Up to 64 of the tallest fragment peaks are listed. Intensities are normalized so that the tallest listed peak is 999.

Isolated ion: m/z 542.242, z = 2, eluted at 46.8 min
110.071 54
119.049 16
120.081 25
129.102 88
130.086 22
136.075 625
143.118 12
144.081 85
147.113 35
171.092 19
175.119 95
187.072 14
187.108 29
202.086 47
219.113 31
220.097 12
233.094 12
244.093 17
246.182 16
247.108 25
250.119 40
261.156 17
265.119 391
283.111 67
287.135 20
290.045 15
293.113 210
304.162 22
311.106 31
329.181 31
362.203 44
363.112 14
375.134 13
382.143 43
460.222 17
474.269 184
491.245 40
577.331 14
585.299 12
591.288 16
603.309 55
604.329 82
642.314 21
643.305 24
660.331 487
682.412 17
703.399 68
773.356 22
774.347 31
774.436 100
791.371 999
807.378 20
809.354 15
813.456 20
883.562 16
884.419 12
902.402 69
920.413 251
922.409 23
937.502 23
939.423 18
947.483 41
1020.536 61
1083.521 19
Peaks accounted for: 175.119 = y1 +R | 304.162 = y2 +E | 474.269 = y4 +GI | 603.309 = y5 +E | 660.331 = y6 +G | 791.371 = y7 +M | 920.413 = y8 +E | 293.113 = b2 +YE | 287.135 = y2-NH3 | 585.299 = y5-H2O | 642.314 = y6-H2O | 643.305 = y6-NH3 | 773.356 = y7-H2O | 774.347 = y7-NH3 | 902.402 = y8-H2O | 265.119 = a2 | 187.072 = GE internal | 244.093 = GEG internal | 375.134 = MGEG internal | 136.075 = Imm-Y
ID: YEMGEGIER, firm, 99%
Modified residues: none; Bonds covered: 7 of 8; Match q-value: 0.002; Observed mass: 1082.469 Da; Residues the ladder does not order: G6-I7
Probably co-isolated: M[Oxidation]YAVIETGGK (2+, m/z 542.77): 147.113 = y1 | 261.156 = y3 | 311.106 = b2 | 362.203 = y4 | 382.143 = b3 | 491.245 = y5 | 604.329 = y6 | 703.399 = y7 | 774.436 = y8 | 937.502 = y9

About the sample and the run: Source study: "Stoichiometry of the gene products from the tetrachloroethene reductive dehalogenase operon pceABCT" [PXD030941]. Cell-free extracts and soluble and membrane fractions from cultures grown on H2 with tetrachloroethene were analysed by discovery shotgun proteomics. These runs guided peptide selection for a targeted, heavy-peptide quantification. Protease for the digest: trypsin. Source instrument: Orbitrap Exploris 480.